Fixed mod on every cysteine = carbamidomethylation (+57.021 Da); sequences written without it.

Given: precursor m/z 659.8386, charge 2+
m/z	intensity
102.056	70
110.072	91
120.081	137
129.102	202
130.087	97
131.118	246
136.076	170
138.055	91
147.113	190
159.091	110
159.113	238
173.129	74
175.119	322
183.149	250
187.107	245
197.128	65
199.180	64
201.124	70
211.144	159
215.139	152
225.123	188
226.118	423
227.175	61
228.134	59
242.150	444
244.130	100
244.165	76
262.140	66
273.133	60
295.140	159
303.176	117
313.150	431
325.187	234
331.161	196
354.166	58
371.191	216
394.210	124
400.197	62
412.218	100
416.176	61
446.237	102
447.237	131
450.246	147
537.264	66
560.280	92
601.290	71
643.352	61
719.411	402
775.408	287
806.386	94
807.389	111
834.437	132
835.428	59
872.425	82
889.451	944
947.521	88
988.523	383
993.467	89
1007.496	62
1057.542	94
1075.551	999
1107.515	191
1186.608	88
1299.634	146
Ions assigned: y1 at 175.119, y2 at 303.176, y3 at 450.246, y6 at 775.408, y7 at 889.451, y8 at 988.523, y9 at 1075.551, b3 at 244.130, b4 at 331.161, y5-NH3 at 643.352, y7-NH3 at 872.425, y9-H2O at 1057.542, b3-H2O at 226.118, b4-H2O at 313.150, b5-H2O at 412.218, int. SV-CO at 159.113, int. PL-CO at 183.149, int. SV at 187.107, int. PL at 211.144, int. SVND at 416.176, Imm-F at 120.081
Peptide: GSVSVNDPLFQR
Assignment confidence: 99%
Mods: none | Molecular formula: C57H91N17O19 | Error: -3.8 ppm | Stretches of unproven order: G1-V3, D7-L9

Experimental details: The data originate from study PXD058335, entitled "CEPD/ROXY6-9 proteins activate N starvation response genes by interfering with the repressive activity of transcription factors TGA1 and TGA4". Origin (species): Arabidopsis thaliana. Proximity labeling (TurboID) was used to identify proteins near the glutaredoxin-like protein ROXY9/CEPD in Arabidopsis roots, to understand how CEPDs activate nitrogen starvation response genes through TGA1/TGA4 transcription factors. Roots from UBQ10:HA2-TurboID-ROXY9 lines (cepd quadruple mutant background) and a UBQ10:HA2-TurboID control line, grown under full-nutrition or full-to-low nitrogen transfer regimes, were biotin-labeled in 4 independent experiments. Sample conditions: strain: Col-0; material: root; treatment: biotin 150 µM, 1 h; extract: streptavidin pull-down of biotinylated proteins. The protease here was trypsin. For these measurements the instrument was Q Exactive HF. These are deconvoluted peaks, so an ion of higher charge, the precursor included, can appear at its 1+ m/z.